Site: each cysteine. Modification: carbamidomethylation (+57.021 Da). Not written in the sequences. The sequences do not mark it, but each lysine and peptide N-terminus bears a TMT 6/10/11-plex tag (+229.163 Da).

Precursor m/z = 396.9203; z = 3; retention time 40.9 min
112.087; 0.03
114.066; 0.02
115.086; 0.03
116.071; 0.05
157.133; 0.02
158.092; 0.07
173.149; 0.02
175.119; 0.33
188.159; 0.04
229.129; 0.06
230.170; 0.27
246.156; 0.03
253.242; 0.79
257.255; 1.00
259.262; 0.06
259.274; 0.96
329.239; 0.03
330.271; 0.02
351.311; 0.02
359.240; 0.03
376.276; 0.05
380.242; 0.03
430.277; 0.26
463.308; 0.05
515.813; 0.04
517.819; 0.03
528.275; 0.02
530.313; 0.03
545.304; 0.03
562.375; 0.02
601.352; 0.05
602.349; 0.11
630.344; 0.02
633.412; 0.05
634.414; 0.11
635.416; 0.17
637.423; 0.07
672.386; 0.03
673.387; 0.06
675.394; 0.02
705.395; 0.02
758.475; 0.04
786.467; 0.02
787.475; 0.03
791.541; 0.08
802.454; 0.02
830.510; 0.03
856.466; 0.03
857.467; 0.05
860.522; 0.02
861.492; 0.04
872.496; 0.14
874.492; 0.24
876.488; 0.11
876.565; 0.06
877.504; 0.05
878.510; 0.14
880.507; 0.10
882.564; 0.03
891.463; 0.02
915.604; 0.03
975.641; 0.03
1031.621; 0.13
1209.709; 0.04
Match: GKDALAR, probability 0.90
Formula: C46[13C]8H95N13[15N]2O14
Calculated monoisotopic mass: 1187.7392 Da
Intensity explained: 18%
Cleavages seen: 5 of 6
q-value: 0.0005
Neutral mass: 1187.739 Da
Order not fixed by the main ion series: G1-K2
Peak annotations: [(175.119, "y1"), (246.156, "y2"), (359.240, "y3"), (430.277, "y4"), (545.304, "y5"), (380.242, "b3++"), (830.510, "b4"), (158.092, "y1-NH3"), (229.129, "y2-NH3"), (528.275, "y5-NH3"), (112.087, "R-NH3 immonium"), (230.170, "intact tag")]

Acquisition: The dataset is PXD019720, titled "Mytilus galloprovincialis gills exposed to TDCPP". The specimen is from Mytilus galloprovincialis. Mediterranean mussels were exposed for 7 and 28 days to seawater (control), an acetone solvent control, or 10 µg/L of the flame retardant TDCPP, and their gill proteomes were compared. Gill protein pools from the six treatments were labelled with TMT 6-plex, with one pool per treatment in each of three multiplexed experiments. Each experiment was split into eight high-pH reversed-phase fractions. The sample: run type: fraction series; material: gills; mixed conditions: control, solvent control (acetone) and TDCPP 10 µg/L at 7 and 28 days; extract: high pH reversed-phase peptide fraction; fraction: fraction 6. The peptides come from proteins digested with trypsin. The data come from LTQ Orbitrap Elite.